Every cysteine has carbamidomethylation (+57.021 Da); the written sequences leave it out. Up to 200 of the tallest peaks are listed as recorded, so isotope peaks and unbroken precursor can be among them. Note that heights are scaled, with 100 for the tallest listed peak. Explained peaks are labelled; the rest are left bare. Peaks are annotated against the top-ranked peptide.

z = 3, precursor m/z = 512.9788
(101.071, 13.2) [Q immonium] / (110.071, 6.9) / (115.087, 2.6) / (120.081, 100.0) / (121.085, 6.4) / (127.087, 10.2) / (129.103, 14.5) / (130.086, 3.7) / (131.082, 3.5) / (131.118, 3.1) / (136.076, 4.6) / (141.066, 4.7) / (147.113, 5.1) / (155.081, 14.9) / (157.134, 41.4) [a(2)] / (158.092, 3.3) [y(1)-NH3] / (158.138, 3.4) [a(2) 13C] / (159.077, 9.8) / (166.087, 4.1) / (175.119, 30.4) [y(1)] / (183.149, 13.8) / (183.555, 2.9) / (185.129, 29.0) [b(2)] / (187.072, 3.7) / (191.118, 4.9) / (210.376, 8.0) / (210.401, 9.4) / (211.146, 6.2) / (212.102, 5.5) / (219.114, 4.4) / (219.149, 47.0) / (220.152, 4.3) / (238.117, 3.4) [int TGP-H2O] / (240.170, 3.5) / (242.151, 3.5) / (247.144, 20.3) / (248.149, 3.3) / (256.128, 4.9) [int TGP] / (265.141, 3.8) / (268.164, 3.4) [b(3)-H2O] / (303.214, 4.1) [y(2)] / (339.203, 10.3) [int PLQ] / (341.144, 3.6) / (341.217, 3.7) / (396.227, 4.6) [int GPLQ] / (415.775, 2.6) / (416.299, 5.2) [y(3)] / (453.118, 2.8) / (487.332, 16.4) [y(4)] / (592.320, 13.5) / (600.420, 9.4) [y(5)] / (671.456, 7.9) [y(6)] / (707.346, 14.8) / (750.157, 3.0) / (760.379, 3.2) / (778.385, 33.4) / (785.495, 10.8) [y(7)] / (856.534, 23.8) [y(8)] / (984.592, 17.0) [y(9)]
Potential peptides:
- IATGPLQANALALKR [0.99]
Theoretical neutral mass: 1535.9148 Da | Mass error: -0.1 ppm | Bond coverage: 10 of 14 | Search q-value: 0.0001 | Protein: DUF2239 family protein (H16_A1930, Q0KAE0) | Location: 18-32 | Organism: Cupriavidus necator | Precursor neutral mass: 1535.915 Da | Order not fixed by the main ion series: I1-A2, T3-L6

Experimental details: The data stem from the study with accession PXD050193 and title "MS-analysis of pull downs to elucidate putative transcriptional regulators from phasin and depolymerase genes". Species of origin: Cupriavidus necator H16. Recorded for this sample: strain: Re2058/pCB113 (derived from H16); material: promoter pull-down eluate from crude protein extract; medium: mineral salts medium with canola oil and urea; treatment: promoter DNA pull-down. Proteolysis was carried out with trypsin. The peptides were measured on Q Exactive HF. Note that fragments of known charge are reported as if singly charged.